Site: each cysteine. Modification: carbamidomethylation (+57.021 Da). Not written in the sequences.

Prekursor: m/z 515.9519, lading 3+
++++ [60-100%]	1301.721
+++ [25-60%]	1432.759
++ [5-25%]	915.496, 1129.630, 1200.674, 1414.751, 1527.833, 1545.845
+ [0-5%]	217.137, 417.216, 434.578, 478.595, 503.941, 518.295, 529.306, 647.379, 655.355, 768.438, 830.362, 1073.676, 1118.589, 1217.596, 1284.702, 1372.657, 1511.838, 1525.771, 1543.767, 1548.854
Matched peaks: 518.295 is y4, 655.355 is y5, 768.438 is y6, 915.496 is y7, 1129.630 is y8, 1200.674 is y9, 1301.721 is y10, 434.578 is y10^3+, 1432.759 is y11, 417.216 is b4, 1284.702 is y10-NH3, 1414.751 is y11-H2O, 217.137 is a2, 1545.845 is parent
Peptide call: LMTAK[hydroxyisobutyryl]FLHTEIR
Match confidence: very likely, 90%
Modifications: hydroxyisobutyrylation on K5
Chemical formula: C70H116N18O19S
Calculated mass: 1544.8385 Da
Precursor error: -3.0 ppm
Bonds covered: 8 of 11
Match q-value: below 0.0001
Species: Mus musculus
Observed mass: 1544.834 Da
Residues whose order the peaks leave open: T9-R12

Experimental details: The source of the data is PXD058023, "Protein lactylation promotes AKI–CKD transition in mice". The origin of the sample is Mus musculus. Enzymatic digestion was performed using trypsin. These spectra were measured on timsTOF Pro. The peak lists were processed by MaxQuant, which moves fragments of known charge to their 1+ m/z.